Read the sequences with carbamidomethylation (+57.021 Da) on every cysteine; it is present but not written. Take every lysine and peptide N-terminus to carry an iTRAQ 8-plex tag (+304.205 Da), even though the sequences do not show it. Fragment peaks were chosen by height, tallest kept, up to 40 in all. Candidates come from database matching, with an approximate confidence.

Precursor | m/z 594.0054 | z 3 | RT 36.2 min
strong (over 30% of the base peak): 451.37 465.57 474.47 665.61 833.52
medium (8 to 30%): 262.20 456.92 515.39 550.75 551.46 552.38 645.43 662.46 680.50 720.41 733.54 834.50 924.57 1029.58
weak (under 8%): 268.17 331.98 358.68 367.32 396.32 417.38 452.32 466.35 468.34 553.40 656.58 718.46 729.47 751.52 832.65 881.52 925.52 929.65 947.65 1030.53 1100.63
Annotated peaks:
451.37  y1 +K
552.38  y2 +T
680.50  y3 +Q
751.52  y4 +A
947.65  y6 +PV
474.47  y6++
720.41  b4
833.52  b5 +I
1029.58  b7 +PV
515.39  b7++
1100.63  b8 +A
550.75  b8++
665.61  b10++ +QT
662.46  y3-H2O
733.54  y4-H2O
832.65  y5-H2O
929.65  y6-H2O
456.92  b6-H2O++
656.58  b10-H2O++
465.57  b6++ or y6-H2O++
452.32  y1 13C
553.40  y2 13C
834.50  b5 13C
1030.53  b7 13C
Assignment: NGEDIPVAQTK, 99%
Modified residues: only the fixed ones
Formula: C63[13C]14H130N20[15N]2O25
Theoretical neutral mass: 1778.9988 Da
Mass error: -2.5 ppm
Bonds covered: 6 of 10
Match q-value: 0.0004
Neutral mass: 1778.994 Da
Order not shown by the fragments: N1-D4, P6-V7

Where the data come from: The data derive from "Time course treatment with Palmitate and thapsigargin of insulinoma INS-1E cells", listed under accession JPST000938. The sample was prepared from Rattus rattus. Rat INS-1E insulinoma cells were treated with palmitate or thapsigargin over a time course (0, 4, 16, 24 h) in biological duplicate, each set labelled with iTRAQ 8-plex. The study maps the beta-cell proteome response to lipotoxicity and ER stress. Sample details: material: INS-1E insulinoma cells; strain: INS-1E. Enzyme: trypsin. Instrument: LTQ Orbitrap Velos, CID. Fragments were measured at unit resolution, so match them within 0.5 m/z.